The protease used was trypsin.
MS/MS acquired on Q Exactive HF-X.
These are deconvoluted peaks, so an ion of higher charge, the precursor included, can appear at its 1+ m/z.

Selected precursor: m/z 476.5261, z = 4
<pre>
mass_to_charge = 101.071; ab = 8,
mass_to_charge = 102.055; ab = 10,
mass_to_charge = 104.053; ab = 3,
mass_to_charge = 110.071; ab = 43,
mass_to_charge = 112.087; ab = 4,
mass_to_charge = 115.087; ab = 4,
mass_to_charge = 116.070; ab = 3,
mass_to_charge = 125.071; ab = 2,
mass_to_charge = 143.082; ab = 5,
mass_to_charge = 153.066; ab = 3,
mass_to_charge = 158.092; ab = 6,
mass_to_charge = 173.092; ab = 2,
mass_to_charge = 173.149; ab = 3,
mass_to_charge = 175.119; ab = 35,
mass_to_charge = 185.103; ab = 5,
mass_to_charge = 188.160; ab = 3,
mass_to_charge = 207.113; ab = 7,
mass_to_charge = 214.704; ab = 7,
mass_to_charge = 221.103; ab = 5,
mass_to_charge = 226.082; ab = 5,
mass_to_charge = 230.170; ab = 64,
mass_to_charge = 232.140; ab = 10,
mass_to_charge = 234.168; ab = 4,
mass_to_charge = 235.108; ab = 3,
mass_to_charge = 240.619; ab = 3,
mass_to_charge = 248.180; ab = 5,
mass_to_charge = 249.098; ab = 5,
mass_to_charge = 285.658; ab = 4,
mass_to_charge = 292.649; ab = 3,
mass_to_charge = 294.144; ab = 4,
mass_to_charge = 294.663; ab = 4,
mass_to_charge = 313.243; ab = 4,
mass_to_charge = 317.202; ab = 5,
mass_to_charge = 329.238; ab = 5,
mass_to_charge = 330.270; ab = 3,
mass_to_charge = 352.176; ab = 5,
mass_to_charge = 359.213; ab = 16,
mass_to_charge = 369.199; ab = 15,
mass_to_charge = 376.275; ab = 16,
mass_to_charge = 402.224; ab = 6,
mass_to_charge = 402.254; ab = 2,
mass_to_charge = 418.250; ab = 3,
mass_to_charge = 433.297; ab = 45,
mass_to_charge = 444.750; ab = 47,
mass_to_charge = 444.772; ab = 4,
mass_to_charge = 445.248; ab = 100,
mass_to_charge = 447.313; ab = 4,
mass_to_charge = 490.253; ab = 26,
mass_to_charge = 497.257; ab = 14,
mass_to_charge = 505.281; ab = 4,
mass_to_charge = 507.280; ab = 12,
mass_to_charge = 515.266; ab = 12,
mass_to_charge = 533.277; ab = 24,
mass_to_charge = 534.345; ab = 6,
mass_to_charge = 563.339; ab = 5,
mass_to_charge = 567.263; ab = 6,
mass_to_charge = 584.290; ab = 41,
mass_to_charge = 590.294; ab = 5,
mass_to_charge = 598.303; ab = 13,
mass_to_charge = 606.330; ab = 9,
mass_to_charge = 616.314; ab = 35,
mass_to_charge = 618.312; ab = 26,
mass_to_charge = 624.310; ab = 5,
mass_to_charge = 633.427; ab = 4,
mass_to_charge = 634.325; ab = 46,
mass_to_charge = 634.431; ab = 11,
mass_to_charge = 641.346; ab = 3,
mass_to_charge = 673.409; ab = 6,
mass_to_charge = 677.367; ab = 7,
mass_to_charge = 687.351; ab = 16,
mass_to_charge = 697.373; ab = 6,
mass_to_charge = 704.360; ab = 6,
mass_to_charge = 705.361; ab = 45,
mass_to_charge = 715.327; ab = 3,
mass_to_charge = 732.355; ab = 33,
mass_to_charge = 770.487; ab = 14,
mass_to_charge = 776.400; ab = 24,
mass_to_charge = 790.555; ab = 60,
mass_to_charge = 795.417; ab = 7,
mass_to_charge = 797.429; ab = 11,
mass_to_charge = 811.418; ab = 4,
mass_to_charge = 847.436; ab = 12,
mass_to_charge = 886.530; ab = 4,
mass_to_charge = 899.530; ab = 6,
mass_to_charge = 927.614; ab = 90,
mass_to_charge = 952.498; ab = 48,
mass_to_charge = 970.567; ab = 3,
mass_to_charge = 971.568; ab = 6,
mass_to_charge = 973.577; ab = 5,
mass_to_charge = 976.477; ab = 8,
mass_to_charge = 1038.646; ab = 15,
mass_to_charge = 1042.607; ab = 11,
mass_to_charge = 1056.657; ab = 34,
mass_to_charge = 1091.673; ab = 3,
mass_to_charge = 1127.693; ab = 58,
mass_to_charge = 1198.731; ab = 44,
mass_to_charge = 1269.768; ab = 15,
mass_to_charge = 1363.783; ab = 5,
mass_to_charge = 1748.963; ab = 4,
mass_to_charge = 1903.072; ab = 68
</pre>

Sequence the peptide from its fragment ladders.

Since the precursor at m/z 476.5261 has charge 4+, its neutral mass is 1902.075 Da.

y series (read from the C-terminus; start 19.018, water plus a proton):
y1 376.275: +357.257 = K(+229.16)
y2 433.297: +57.022 = G
y3 790.555: +357.258 = K(+229.16)
y4 927.614: +137.059 = H
y5 1056.657: +129.043 = E
y6 1127.693: +71.036 = A
y7 1198.731: +71.038 = A
y8 1269.768: +71.037 = A
From: last y ion; to: whole peptide (MH+); difference: 633.31 = a stretch that the mass alone does not identify

b ladder, read from the N-terminal end, beginning with a proton (1.007):
b1 317.202: +316.195 = S with the terminal +229.16
b3 533.277: +216.075 = perhaps D + T, or E + S (order unknown)
b4 634.325: +101.048 = T
b5 705.361: +71.036 = A
b6 776.400: +71.039 = A
b7 847.436: +71.036 = A
b8 976.477: +129.041 = E

Sequence with mass gaps: [+229.1629]-S[216.075]TAAAEHK[+229.1629]GK[+229.1629].

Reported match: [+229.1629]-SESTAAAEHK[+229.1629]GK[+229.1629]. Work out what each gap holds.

216.075 Da is ES, whose residues add up to 216.075.
Its calculated mass is 1902.078 Da, and the precursor gives 1902.075.

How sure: firm, 99%
Explained peaks: 376.275 is y1, 433.297 is y2, 790.555 is y3, 927.614 is y4, 1056.657 is y5, 1127.693 is y6, 1198.731 is y7, 1269.768 is y8, 317.202 is b1, 533.277 is b3, 634.325 is b4, 705.361 is b5, 776.400 is b6, 847.436 is b7, 976.477 is b8, 1038.646 is y5-H2O, 515.266 is b3-H2O, 616.314 is b4-H2O, 687.351 is b5-H2O, 418.250 is a2, 505.281 is a3, 606.330 is a4, 677.367 is a5, 115.087 is internal AA-CO, 143.082 is internal AA, 173.092 is internal TA, 102.055 is imm(E), 110.071 is imm(H), 230.170 is cleaved tag